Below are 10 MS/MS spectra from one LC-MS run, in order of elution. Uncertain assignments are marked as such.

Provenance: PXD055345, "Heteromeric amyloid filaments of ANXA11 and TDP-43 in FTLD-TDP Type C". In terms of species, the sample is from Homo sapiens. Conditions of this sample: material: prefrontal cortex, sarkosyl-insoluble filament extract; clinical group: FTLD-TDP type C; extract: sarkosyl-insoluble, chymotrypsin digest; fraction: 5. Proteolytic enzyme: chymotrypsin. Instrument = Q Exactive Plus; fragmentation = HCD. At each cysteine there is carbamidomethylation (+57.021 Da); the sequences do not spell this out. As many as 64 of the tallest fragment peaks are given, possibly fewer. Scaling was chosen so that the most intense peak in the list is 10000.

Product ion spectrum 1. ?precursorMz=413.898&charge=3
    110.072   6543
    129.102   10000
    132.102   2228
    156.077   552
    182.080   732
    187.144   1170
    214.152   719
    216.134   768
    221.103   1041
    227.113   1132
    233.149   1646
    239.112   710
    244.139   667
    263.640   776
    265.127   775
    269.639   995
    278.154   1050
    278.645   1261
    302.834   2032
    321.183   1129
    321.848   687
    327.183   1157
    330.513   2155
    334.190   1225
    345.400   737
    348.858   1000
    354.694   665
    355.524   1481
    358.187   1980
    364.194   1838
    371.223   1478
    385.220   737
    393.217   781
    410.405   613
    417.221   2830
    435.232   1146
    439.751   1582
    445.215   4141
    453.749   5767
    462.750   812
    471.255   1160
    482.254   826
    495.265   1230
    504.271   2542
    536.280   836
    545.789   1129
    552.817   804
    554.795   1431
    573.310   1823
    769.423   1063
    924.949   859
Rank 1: SRNSKPVHTTI (prob. 99%)
Bonds covered: 8 of 10 | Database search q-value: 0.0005 | Measured neutral mass: 1238.672 Da | Residues whose order the peaks leave open: S1-R2, P6-V7
Fragment matches: 132.102 (y1), 233.149 (y2), 471.255 (y4), 334.190 (y6²⁺), 244.139 (b2), 358.187 (b3), 445.215 (b4), 573.310 (b5), 769.423 (b7), 385.220 (b7²⁺), 453.749 (b8²⁺), 504.271 (b9²⁺), 554.795 (b10²⁺), 227.113 (b2-NH3), 278.154 (b5-H2O²⁺), 278.645 (b5-NH3²⁺), 495.265 (b9-H2O²⁺), 545.789 (b10-H2O²⁺), 417.221 (a4), 216.134 (SK internal), 221.103 (HT-H2O internal), 239.112 (HT internal), 435.232 (PVHT internal), 536.280 (PVHTT internal), 110.072 (immonium H)

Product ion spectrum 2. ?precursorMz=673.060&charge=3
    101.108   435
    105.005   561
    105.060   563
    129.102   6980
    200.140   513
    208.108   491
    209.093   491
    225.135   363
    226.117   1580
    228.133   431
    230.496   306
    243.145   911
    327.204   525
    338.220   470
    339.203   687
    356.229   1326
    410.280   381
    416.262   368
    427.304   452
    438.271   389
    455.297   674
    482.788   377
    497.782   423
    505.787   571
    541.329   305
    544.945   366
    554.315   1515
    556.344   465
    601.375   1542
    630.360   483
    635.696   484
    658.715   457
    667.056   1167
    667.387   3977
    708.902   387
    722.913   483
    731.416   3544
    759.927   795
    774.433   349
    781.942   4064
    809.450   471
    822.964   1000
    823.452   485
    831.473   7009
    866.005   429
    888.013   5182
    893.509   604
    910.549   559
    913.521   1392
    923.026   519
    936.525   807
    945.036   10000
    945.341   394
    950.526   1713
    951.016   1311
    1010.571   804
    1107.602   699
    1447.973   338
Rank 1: KNIVTPRTPPPSQGKGR[Methyl]GL (prob. 80%)
Measured neutral mass: 2016.158 Da
Fragment matches: 416.262 (y4), 601.375 (y6), 913.521 (y9), 1010.571 (y10), 505.787 (y10²⁺), 554.315 (y11²⁺), 731.416 (y14²⁺), 781.942 (y15²⁺), 831.473 (y16²⁺), 888.013 (y17²⁺), 945.036 (y18²⁺), 630.360 (y18³⁺), 243.145 (b2), 356.229 (b3), 455.297 (b4), 556.344 (b5), 327.204 (b6²⁺), 910.549 (b8), 708.902 (b13²⁺), 722.913 (y14-NH3²⁺), 822.964 (y16-NH3²⁺), 936.525 (y18-NH3²⁺), 225.135 (b2-H2O), 226.117 (b2-NH3), 338.220 (b3-H2O), 339.203 (b3-NH3), 438.271 (b4-NH3), 893.509 (b8-NH3), 101.108 (a1), 427.304 (a4), 667.056 (precursor-H2O³⁺), 667.387 (precursor-NH3³⁺), 200.140 (NI-CO internal), 228.133 (NI internal)

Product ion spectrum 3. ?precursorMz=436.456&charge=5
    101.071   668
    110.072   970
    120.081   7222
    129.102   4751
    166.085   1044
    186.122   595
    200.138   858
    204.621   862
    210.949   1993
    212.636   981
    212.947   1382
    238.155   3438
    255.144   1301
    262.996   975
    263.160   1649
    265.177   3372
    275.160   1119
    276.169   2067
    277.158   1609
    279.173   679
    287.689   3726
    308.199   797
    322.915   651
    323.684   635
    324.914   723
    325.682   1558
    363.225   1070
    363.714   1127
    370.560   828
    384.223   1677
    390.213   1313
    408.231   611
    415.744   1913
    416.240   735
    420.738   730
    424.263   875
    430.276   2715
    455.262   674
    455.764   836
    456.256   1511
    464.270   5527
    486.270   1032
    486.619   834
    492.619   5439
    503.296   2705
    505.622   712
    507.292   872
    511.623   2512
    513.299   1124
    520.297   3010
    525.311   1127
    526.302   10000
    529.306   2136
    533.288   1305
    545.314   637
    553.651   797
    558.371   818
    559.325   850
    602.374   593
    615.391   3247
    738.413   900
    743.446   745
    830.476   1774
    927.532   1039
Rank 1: FKNIVTPRTPPPSQGKGR[Dimethyl]GL (prob. 85%)
Bonds covered: 13 of 19 | Measured neutral mass: 2177.244 Da | Residues whose order the peaks leave open: F1-K2, P7-R8, G17-L20
Fragment matches: 430.276 (y4), 558.371 (y5), 615.391 (y6), 308.199 (y6²⁺), 743.446 (y7), 830.476 (y8), 415.744 (y8²⁺), 927.532 (y9), 464.270 (y9²⁺), 408.231 (y12³⁺), 738.413 (y14²⁺), 492.619 (y14³⁺), 526.302 (y15³⁺), 559.325 (y16³⁺), 276.169 (b2), 390.213 (b3), 503.296 (b4), 529.306 (b9²⁺), 363.714 (y7-NH3²⁺), 455.262 (y9-H2O²⁺), 455.764 (y9-NH3²⁺), 486.270 (b4-NH3), 520.297 (b9-H2O²⁺), 545.314 (precursor⁴⁺), 186.122 (GK internal), 456.256 (TPRT internal), 101.071 (immonium Q), 120.081 (immonium F)

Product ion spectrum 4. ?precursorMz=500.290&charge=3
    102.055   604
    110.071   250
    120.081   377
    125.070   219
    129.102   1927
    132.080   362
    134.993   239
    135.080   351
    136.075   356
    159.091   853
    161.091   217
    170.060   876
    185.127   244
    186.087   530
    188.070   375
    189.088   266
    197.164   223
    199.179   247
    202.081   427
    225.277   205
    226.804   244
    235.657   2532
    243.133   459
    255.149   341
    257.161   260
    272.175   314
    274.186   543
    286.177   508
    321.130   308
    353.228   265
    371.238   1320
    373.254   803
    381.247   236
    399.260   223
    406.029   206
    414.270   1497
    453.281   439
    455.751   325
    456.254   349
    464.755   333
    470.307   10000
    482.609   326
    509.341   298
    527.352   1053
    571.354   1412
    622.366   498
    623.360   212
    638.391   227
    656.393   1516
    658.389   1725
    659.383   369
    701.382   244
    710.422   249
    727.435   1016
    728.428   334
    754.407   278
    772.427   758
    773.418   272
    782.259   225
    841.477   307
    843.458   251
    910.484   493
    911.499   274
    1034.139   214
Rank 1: KTALLEANSTPVRV (prob. 99%)
Bonds covered: 9 of 13 | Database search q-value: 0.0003 | Measured neutral mass: 1497.848 Da | Residues whose order the peaks leave open: K1-L4, R13-V14
Fragment matches: 274.186 (y2), 373.254 (y3), 470.307 (y4), 235.657 (y4²⁺), 571.354 (y5), 286.177 (y5²⁺), 658.389 (y6), 772.427 (y7), 843.458 (y8), 414.270 (b4), 527.352 (b5), 656.393 (b6), 727.435 (b7), 841.477 (b8), 464.755 (b9²⁺), 257.161 (y2-NH3), 453.281 (y4-NH3), 754.407 (y7-H2O), 509.341 (b5-H2O), 638.391 (b6-H2O), 910.484 (b9-H2O), 455.751 (b9-H2O²⁺), 161.091 (ST-CO internal), 185.127 (AL internal), 186.087 (AN internal), 189.088 (ST internal), 202.081 (NS internal), 243.133 (LE internal), 353.228 (PVR internal), 399.260 (TALL internal), 102.055 (immonium E), 456.254 (b9-H2O²⁺ 13C)

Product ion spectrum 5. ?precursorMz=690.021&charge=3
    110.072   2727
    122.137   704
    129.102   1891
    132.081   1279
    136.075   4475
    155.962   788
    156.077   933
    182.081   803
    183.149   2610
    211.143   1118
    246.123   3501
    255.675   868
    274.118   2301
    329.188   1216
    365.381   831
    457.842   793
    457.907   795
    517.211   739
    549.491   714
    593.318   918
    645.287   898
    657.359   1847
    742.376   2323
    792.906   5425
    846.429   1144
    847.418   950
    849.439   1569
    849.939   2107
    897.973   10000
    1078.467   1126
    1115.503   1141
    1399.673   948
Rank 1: SWPITGGRN[Deamidated]LAQEPSQRGL (prob. 65%); or SWPITGGRNLAQ[Deamidated]EPSQRGL (prob. 20%)
The site of the modification is ambiguous.
Measured neutral mass: 2067.041 Da
Fragment matches (best match): 657.359 (y6), 329.188 (y6²⁺), 742.376 (y14²⁺), 792.906 (y15²⁺), 849.439 (y16²⁺), 897.973 (y17²⁺), 274.118 (b2), 246.123 (a2), 183.149 (PI-CO internal), 211.143 (PI internal), 849.939 (y16²⁺ 13C)

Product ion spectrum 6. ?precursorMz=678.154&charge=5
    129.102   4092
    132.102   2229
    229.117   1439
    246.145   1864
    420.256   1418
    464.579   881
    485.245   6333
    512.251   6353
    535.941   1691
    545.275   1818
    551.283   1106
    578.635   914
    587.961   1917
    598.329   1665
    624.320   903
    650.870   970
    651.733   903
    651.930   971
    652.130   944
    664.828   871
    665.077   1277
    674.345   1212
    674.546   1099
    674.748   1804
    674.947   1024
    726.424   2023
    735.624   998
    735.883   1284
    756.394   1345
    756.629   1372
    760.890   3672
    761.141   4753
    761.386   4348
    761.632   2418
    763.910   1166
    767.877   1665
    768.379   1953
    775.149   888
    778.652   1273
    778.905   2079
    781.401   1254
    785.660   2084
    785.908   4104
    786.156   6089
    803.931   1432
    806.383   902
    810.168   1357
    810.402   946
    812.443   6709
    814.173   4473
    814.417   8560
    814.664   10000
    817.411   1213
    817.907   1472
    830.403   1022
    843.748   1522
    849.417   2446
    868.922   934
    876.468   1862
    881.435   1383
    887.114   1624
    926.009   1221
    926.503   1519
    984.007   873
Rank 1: NVRDIKIGPECHDVQPPEGRSRDGLLTVNL selected as M+2 (prob. 90%)
Bonds covered: 12 of 29 | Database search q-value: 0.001 | Measured neutral mass: 3385.734 Da (M+2 peak) | Residues whose order the peaks leave open: N1-D4, P9-D13, P17-E18, G19-V28
Fragment matches: 132.102 (y1), 246.145 (y2), 650.870 (y12²⁺), 763.910 (y14²⁺), 812.443 (y15²⁺), 876.468 (y16²⁺), 926.009 (y17²⁺), 830.403 (y22³⁺), 849.417 (y23³⁺), 887.114 (y24³⁺), 485.245 (b4), 598.329 (b5), 726.424 (b6), 420.256 (b7²⁺), 767.877 (b13²⁺), 512.251 (b13³⁺), 817.411 (b14²⁺), 545.275 (b14³⁺), 881.435 (b15²⁺), 587.961 (b15³⁺), 229.117 (y2-NH3), 803.931 (y15-NH3²⁺), 674.345 (precursor-NH3⁵⁺), 674.546 (precursor-NH3⁵⁺ 13C), 674.748 (precursor-NH3⁵⁺ 13C2), 674.947 (precursor-NH3⁵⁺ 13C3), 768.379 (b13²⁺ 13C), 817.907 (b14²⁺ 13C), 926.503 (y17²⁺ 13C)

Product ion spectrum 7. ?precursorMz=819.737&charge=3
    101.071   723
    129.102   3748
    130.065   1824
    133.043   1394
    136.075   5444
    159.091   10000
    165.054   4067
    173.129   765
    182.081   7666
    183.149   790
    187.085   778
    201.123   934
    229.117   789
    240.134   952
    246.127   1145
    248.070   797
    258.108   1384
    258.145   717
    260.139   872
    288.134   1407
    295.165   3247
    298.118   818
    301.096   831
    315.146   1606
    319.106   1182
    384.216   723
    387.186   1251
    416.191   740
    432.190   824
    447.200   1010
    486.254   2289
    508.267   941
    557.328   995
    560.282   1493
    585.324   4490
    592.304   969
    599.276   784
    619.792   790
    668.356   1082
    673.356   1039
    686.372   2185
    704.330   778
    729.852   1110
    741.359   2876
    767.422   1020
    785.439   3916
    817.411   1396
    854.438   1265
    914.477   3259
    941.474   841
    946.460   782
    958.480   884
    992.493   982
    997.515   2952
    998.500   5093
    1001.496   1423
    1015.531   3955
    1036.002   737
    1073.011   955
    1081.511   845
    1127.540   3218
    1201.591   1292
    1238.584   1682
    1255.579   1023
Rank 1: KEEVVTVETWQEGSLKASCLY selected as M+1 (prob. 99%)
Bonds covered: 17 of 20 | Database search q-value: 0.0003 | Measured neutral mass: 2456.189 Da (M+1 peak) | Residues whose order the peaks leave open: K1-E2, K16-S18
Fragment matches: 182.081 (y1), 295.165 (y2), 741.359 (y6), 854.438 (y7), 941.474 (y8), 998.500 (y9), 1127.540 (y10), 1255.579 (y11), 258.145 (b2), 387.186 (b3), 486.254 (b4), 585.324 (b5), 686.372 (b6), 785.439 (b7), 914.477 (b8), 1015.531 (b9), 508.267 (b9²⁺), 1201.591 (b10), 729.852 (b12²⁺), 1001.496 (b18²⁺), 1081.511 (b19²⁺), 1238.584 (y11-NH3), 619.792 (y11-NH3²⁺), 240.134 (b2-H2O), 668.356 (b6-H2O), 767.422 (b7-H2O), 384.216 (b7-H2O²⁺), 997.515 (b9-H2O), 592.304 (b10-H2O²⁺), 992.493 (b18-H2O²⁺), 1073.011 (b19-NH3²⁺), 557.328 (a5), 173.129 (VT-CO internal), 201.123 (VT internal), 229.117 (EV internal), 248.070 (SC internal), 258.108 (QE internal), 260.139 (TW-CO internal), 288.134 (TW internal), 301.096 (ASC-H2O internal), 315.146 (WQ internal), 319.106 (ASC internal), 416.191 (TWQ internal), 432.190 (ASCL internal), 447.200 (KASC internal), 101.071 (immonium Q), 133.043 (immonium C(cam)), 136.075 (immonium Y), 159.091 (immonium W)

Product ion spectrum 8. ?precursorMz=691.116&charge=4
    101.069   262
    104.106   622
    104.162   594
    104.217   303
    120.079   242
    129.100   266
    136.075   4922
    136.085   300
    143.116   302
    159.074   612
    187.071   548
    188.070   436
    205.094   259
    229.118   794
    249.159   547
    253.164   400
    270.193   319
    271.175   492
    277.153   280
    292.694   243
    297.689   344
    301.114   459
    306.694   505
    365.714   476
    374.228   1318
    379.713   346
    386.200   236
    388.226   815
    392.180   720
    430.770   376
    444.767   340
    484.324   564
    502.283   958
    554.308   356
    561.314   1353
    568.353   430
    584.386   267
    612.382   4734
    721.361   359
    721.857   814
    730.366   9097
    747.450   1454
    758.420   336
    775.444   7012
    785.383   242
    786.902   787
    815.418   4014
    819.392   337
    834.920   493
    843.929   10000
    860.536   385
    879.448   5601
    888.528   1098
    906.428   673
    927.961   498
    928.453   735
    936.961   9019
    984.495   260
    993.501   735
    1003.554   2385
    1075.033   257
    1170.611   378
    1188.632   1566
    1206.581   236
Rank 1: IRITQYLDAGGIPRTAQSEETRVW selected as M+1 (prob. 99%)
Bonds covered: 15 of 23 | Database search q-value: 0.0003 | Measured neutral mass: 2760.435 Da (M+1 peak) | Residues whose order the peaks leave open: I1-R2, I3-T4, P13-R14, T15-Q17, T21-V23
Fragment matches: 205.094 (y1), 561.314 (y4), 819.392 (y6), 906.428 (y7), 1206.581 (y10), 730.366 (y12²⁺), 786.902 (y13²⁺), 815.418 (y14²⁺), 843.929 (y15²⁺), 879.448 (y16²⁺), 936.961 (y17²⁺), 993.501 (y18²⁺), 1075.033 (y19²⁺), 270.193 (b2), 484.324 (b4), 612.382 (b5), 306.694 (b5²⁺), 775.444 (b6), 388.226 (b6²⁺), 888.528 (b7), 444.767 (b7²⁺), 1003.554 (b8), 502.283 (b8²⁺), 1188.632 (b11), 721.361 (y12-H2O²⁺), 721.857 (y12-NH3²⁺), 834.920 (y15-H2O²⁺), 927.961 (y17-H2O²⁺), 928.453 (y17-NH3²⁺), 984.495 (y18-H2O²⁺), 253.164 (b2-NH3), 297.689 (b5-H2O²⁺), 758.420 (b6-NH3), 379.713 (b6-NH3²⁺), 584.386 (a5), 747.450 (a6), 860.536 (a7), 159.074 (DA-CO internal), 187.071 (DA internal), 229.118 (LD internal), 249.159 (YL-CO internal), 277.153 (YL internal), 301.114 (DAGG internal), 392.180 (YLD internal), 101.069 (immonium Q), 136.075 (immonium Y)

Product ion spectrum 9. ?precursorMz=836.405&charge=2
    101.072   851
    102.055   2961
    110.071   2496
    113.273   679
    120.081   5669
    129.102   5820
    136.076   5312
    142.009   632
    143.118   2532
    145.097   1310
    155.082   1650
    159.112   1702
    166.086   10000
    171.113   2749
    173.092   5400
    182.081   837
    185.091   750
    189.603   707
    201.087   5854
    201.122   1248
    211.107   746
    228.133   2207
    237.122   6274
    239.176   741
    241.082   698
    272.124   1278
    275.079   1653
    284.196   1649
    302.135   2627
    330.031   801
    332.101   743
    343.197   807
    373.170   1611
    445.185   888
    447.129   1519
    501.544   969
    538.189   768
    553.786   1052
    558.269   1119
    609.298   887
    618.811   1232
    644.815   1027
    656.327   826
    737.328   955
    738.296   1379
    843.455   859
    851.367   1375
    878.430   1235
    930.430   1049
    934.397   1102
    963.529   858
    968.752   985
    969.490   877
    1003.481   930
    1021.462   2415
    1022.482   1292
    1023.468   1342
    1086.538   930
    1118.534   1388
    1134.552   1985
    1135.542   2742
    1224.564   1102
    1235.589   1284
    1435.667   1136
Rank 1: GLINCGN[Deamidated]KYLTAEAF (prob. 75%); or GLIN[Deamidated]CGNKYLTAEAF (prob. 10%)
The site of the modification is ambiguous.
Measured neutral mass: 1670.795 Da
Fragment matches (best match): 166.086 (y1), 237.122 (y2), 171.113 (b2), 284.196 (b3), 558.269 (b5), 1021.462 (b9), 1134.552 (b10), 1235.589 (b11), 1435.667 (b13), 1003.481 (b9-H2O), 609.298 (b11-H2O²⁺), 644.815 (b12-H2O²⁺), 143.118 (a2), 272.124 (AEA internal), 302.135 (TAE internal), 332.101 (NCG internal), 373.170 (TAEA internal), 445.185 (INCG internal), 447.129 (NCGN[Deamidated] internal), 102.055 (immonium E), 120.081 (immonium F), 136.076 (immonium Y)

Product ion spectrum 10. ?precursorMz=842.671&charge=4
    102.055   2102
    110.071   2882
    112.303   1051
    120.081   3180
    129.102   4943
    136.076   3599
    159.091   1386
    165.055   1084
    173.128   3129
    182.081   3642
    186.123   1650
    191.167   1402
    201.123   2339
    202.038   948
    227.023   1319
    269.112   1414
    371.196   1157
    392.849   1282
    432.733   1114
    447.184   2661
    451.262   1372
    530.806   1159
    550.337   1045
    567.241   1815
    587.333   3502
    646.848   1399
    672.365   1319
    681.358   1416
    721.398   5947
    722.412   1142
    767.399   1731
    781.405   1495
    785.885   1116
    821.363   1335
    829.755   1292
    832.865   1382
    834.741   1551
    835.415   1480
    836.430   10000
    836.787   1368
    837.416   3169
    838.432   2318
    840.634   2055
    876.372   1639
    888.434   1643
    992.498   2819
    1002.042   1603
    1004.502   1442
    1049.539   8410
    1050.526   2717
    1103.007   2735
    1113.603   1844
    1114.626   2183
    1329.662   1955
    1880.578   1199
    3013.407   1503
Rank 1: SIDNPGYEPEVVAVHPGGDTVAIGGVDGNVRLY selected as M+1 (prob. 90%)
Bonds covered: 10 of 32 | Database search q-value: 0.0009 | Measured neutral mass: 3366.655 Da (M+1 peak) | Residues whose order the peaks leave open: S1-I2, D3-E8, P9-A22, G25-V26, G28-N29, R31-L32
Fragment matches: 182.081 (y1), 451.262 (y3), 550.337 (y4), 721.398 (y6), 836.430 (y7), 992.498 (y9), 1049.539 (y10), 201.123 (b2), 876.372 (b8), 1103.007 (b22²⁺), 567.241 (b6-NH3), 173.128 (a2), 447.184 (PGYE internal), 102.055 (immonium E), 110.071 (immonium H), 136.076 (immonium Y)